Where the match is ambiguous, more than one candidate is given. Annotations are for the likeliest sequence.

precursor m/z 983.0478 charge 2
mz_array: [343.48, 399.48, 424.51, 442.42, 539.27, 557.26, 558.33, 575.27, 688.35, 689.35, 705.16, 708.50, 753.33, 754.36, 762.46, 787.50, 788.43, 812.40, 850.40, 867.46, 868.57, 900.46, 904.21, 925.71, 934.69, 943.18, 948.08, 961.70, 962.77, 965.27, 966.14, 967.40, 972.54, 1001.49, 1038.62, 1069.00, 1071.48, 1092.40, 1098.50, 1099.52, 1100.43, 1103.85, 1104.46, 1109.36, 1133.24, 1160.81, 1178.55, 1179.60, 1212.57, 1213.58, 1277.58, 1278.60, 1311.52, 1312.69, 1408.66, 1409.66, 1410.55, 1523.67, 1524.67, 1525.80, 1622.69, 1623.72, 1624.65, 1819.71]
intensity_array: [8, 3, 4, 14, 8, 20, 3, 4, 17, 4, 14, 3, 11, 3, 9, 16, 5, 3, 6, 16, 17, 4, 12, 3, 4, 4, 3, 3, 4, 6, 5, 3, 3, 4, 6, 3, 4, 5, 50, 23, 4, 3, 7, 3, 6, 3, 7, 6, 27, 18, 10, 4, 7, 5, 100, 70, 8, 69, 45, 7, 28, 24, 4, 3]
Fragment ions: 575.27 y5, 688.35 y6, 787.50 y7, 900.46 y8, 1001.49 y9, 1098.50 y10, 1212.57 y11, 1311.52 y12, 1408.66 y13, 705.16 y13 2+, 1523.67 y14, 762.46 y14 2+, 1622.69 y15, 868.57 y16 2+, 904.21 y17 2+, 442.42 b5, 557.26 b6, 753.33 b8, 867.46 b9, 1178.55 b12, 1277.58 b13, 539.27 b6-H2O, 850.40 b9-NH3, 689.35 y6 iso1, 754.36 b8 iso1, 788.43 y7 iso1, 1099.52 y10 iso1, 1179.60 b12 iso1, 1213.58 y11 iso1, 1278.60 b13 iso1, 1312.69 y12 iso1, 1409.66 y13 iso1, 1524.67 y14 iso1, 1623.72 y15 iso1
Ranking:
- SAAIVDPVNPTLVLEEVAK [99%]
Chemical formula: C88H149N21O29
Calculated mass: 1964.0830 Da
Bonds covered: 13 of 18
Source protein: hydroxyacylglutathione hydrolase (BEMITA_LOCUS2616, A0A9P0A334)
Residues: 78-96
Order not shown by the fragments: S1-A2, E15-K19

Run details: The sample comes from Bemisia tabaci. Sample details: material: whole adult insects; medium: cotton seedlings. The proteins underwent trypsin digestion. These spectra were measured on LTQ Orbitrap Velos. Expect fragment mass errors of up to 0.5 m/z.